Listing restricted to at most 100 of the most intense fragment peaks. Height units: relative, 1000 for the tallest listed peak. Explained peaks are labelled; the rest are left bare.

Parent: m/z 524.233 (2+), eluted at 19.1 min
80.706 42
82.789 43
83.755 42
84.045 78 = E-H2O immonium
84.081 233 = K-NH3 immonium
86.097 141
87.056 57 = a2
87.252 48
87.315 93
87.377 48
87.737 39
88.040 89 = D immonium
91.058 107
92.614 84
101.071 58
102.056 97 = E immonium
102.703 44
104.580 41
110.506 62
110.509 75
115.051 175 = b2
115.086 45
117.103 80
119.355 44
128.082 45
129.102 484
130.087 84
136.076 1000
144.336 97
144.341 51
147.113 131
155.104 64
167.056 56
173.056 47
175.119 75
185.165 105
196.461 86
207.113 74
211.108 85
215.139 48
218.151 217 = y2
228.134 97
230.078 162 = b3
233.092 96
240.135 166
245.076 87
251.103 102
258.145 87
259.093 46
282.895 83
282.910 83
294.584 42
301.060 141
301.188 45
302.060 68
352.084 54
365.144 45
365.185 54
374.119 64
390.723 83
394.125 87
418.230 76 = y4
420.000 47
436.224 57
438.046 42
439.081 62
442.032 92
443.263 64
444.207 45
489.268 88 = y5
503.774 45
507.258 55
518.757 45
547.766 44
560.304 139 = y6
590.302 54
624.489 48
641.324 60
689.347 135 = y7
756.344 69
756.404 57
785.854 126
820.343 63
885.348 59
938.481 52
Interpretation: GGDEEAAAEKA - 0.90
Chemical formula: C41H66N12O20; Calculated mass: 1046.4516 Da; Bonds covered: 7 of 10; Protein: 40S ribosomal protein S25 (RPS25, A0A671V1N1); Species: Sparus aurata; Observed mass: 1046.451 Da
Likely interfering peptide: YDDM[Oxidation]AAAM[Oxidation]K (2+), giving 147.113 y1, 365.185 y3, 394.125 b3, 436.224 y4, 507.258 y5

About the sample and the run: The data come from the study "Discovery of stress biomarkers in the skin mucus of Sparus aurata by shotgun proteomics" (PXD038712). Biological source: Sparus aurata. Cleavage enzyme: trypsin. Analysis was carried out on Q Exactive.